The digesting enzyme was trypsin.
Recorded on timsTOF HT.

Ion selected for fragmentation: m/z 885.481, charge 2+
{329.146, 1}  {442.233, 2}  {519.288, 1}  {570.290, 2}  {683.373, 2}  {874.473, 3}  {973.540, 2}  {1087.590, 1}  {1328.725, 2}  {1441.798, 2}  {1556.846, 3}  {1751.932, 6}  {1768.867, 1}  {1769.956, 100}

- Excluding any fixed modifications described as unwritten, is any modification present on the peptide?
  The answer is no.

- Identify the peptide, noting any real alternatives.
  NVDLQLNVQNLTDKR [high, 99%]

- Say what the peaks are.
  519.29: y(4) | 874.47: y(7) | 973.54: y(8) | 1087.59: y(9) | 1328.73: y(11) | 1441.80: y(12) | 1556.85: y(13) | 329.15: b(3) | 442.23: b(4) | 570.29: b(5) | 683.37: b(6) | 1769.96: precursor